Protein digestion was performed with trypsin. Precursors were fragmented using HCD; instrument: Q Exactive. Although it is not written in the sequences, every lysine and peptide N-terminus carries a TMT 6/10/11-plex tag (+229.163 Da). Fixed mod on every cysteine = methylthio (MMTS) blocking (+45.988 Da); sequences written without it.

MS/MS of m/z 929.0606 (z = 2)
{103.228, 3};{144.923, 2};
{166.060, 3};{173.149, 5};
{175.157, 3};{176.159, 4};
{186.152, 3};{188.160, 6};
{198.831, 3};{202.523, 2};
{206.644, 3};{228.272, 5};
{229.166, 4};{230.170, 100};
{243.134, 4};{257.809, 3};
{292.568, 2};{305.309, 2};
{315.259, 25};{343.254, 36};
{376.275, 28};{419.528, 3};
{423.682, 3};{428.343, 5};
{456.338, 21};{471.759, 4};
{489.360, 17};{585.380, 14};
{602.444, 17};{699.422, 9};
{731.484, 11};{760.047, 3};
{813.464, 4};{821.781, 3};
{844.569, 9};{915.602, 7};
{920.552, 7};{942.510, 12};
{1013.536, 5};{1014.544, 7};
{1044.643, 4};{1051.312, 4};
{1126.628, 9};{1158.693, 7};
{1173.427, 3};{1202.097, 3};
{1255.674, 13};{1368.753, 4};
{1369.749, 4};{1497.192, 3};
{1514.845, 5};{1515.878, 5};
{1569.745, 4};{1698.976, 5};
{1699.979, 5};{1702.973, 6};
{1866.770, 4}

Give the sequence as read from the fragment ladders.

Precursor m/z = 929.0606, charge = 2+, neutral mass = 1856.107 Da.

y series, C-terminal residue first, counted from water plus a proton (19.018):
y1 376.275: +357.257 = K(+229.16)
y2 489.360: +113.085 = L/I
y3 602.444: +113.084 = L/I
y4 731.484: +129.040 = E
y5 844.569: +113.085 = L/I
y6 915.602: +71.033 = A
y7 1044.643: +129.041 = E
y8 1158.693: +114.050 = N
y? 1514.845: +356.152 = an open gap
Spacing between the final y ion and MH+: 342.27 = L/I with the terminal +229.16

b-ion ladder, read starting at the N-terminus, from a single proton (1.007):
b1 343.254: +342.247 = L/I with the terminal +229.16
b2 456.338: +113.084 = L/I
b3 585.380: +129.042 = E
b4 699.422: +114.042 = N
b5 813.464: +114.042 = N
b6 942.510: +129.046 = E
b7 1013.536: +71.026 = A
b8 1126.628: +113.092 = L/I
b9 1255.674: +129.046 = E
b10 1368.753: +113.079 = L/I
MH+ minus water minus the last b ion: 470.35 = perhaps K(+229.16) + L/I (order unknown)

Spectrum assigned to ILENNEALELLK (calc. 1856.102 Da). The mass differences alone cannot distinguish L from I.

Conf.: 99%
Explained peaks: {"230.17": "whole tag", "243.13": "int LE", "315.26": "a1", "343.25": "b1", "376.28": "y1", "428.34": "a2", "456.34": "b2", "489.36": "y2", "585.38": "b3", "602.44": "y3", "699.42": "b4", "731.48": "y4", "813.46": "b5", "844.57": "y5", "915.60": "y6", "920.55": "prec-NH3 2+", "942.51": "b6", "1013.54": "b7", "1044.64": "y7", "1126.63": "b8", "1158.69": "y8", "1255.67": "b9", "1368.75": "b10", "1369.75": "b10 isotope", "1514.85": "y11"}